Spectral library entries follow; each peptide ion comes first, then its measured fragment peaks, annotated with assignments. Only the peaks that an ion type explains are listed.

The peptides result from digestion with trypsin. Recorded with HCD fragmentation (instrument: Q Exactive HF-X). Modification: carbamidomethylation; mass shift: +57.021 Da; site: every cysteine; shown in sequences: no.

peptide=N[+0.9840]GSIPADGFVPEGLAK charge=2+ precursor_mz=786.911
120.083:172 <immonium F>
129.104:160 <y(1)-H2O>
130.088:75 <y(1)-NH3>
141.104:118 <PA-CO internal>
147.115:163 <y(1)>
169.100:149 <PA internal>
173.058:56 <b(2)>
201.126:207 <y(2)-NH3>
218.153:83 <y(2)>
232.096:82 <a(3)>
242.081:694 <b(3)-H2O>
260.091:607 <b(3)>
284.128:213 <PAD internal>
341.150:62 <PADG internal>
345.182:277 <a(4)>
355.166:343 <b(4)-H2O>
373.175:75 <b(4)>
388.260:72 <y(4)>
488.221:111 <PADGF internal>
587.290:183 <PADGFV internal>
600.825:645 <y(12)^2>
614.359:862 <y(6)>
713.429:186 <y(7)>
917.522:222 <y(9)>
1032.550:210 <y(10)>
1103.589:128 <y(11)>
1200.643:999 <y(12)>
Confidence: near certain, 98%

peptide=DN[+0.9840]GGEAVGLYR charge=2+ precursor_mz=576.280
102.057:197 <immonium E>
115.052:67 <GG internal>
136.078:300 <immonium Y>
159.079:50 <GE-CO internal>
173.095:80 <EA-CO internal>
175.122:202 <y(1)>
187.074:80 <GE internal>
201.090:97 <EA internal>
203.069:237 <a(2)>
228.138:65 <AVG internal>
230.081:70 <N[+0.9840]GG internal>
231.064:343 <b(2)>
244.097:141 <GGE internal>
258.112:55 <GEA internal>
288.087:127 <b(3)>
315.134:92 <GGEA internal>
321.159:81 <y(2)-NH3>
327.098:86 <b(4)-H2O>
338.188:163 <y(2)>
345.109:135 <b(4)>
359.124:47 <N[+0.9840]GGE internal>
451.274:70 <y(3)>
456.140:76 <b(5)-H2O>
474.153:65 <b(5)>
508.295:999 <y(4)>
527.181:87 <b(6)-H2O>
545.191:98 <b(6)>
607.365:594 <y(5)>
678.402:814 <y(6)>
807.447:206 <y(7)>
864.470:215 <y(8)>
921.493:383 <y(9)>
Confidence: very likely, 95%

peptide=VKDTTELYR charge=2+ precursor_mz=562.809
101.109:16 <immonium K>
102.057:20 <immonium E>
136.078:48 <immonium Y>
158.095:14 <y(1)-NH3>
175.122:87 <y(1)>
211.147:30 <b(2)-NH3>
228.174:129 <b(2)>
244.134:29 <KD internal>
321.161:20 <y(2)-NH3>
338.188:26 <y(2)>
343.203:70 <b(3)>
447.182:16 <DTTE internal>
451.272:51 <y(3)>
504.267:48 <y(8)-H2O^2>
504.764:77 <y(8)-NH3^2>
513.274:394 <y(8)^2>
553.804:37 <prec-H2O^2>
580.319:52 <y(4)>
681.366:105 <y(5)>
782.415:246 <y(6)>
879.436:53 <y(7)-H2O>
897.444:999 <y(7)>
1025.541:49 <y(8)>
Confidence: near certain, 99%

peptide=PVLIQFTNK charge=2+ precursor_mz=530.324
101.073:45 <immonium Q>
120.083:86 <immonium F>
129.104:180 <y(1)-H2O>
130.088:51 <y(1)-NH3>
147.115:105 <y(1)>
169.136:999 <a(2)>
185.167:181 <VL-CO internal>
197.131:639 <b(2)>
199.183:63 <LI-CO internal>
213.163:110 <VL internal>
227.179:30 <LI internal>
242.153:52 <IQ internal>
244.134:38 <y(2)-NH3>
261.159:94 <y(2)>
310.217:270 <b(3)>
355.239:78 <LIQ internal>
362.208:129 <y(3)>
395.308:33 <a(4)>
423.303:32 <b(4)>
509.278:134 <y(4)>
551.365:29 <b(5)>
619.328:48 <y(5)-H2O>
620.313:89 <y(5)-NH3>
637.339:149 <y(5)>
750.424:247 <y(6)>
845.506:30 <y(7)-H2O>
846.484:48 <y(7)-NH3>
863.510:583 <y(7)>
962.579:145 <y(8)>
Confidence: near certain, 99%